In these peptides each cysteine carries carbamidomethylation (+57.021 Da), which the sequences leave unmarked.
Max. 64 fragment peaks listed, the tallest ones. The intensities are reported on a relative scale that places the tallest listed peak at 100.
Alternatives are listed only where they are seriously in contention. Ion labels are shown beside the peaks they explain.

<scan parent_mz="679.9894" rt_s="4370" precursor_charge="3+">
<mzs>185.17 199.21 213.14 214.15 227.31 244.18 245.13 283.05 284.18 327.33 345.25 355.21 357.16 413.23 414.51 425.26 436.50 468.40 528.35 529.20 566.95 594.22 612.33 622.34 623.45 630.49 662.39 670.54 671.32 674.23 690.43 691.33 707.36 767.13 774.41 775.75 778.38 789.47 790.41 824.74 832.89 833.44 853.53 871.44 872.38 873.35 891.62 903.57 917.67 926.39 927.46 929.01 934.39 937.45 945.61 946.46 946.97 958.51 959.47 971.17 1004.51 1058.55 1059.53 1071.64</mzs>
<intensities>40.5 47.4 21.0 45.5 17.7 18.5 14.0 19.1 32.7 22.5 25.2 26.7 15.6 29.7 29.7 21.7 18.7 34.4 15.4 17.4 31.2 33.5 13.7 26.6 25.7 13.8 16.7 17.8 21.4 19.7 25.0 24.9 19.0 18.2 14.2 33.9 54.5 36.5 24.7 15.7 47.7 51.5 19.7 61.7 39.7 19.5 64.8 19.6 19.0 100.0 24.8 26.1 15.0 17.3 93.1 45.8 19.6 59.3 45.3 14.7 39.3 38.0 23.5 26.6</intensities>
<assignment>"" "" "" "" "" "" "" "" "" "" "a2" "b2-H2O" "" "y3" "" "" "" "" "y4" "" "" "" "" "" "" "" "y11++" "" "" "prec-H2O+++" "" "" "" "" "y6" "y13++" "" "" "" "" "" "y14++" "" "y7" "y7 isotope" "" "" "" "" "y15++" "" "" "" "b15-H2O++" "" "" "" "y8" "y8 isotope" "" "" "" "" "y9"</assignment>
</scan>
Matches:
* WWDNLN[Deamidated]HLSPFVDHEK - 75%
* WWDN[Deamidated]LNHLSPFVDHEK - 15%
Protein match: Isopentenyl-diphosphate Delta-isomerase 1 (Idi1, P58044)
Position in protein: 208-223
Neutral mass: 2036.946 Da

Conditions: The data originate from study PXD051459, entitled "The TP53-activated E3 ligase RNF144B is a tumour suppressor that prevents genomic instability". Species: Mus musculus. Experimental condition: material: oncogene-expressing (E1A, HRas G12V) mouse embryonic fibroblasts; genotype: Rnf144b knockdown (shRNA); medium: DMEM with 10% FBS. Enzyme: trypsin. Instrument: Orbitrap Eclipse (fragmentation by HCD). Fragment tolerance: 0.5 m/z.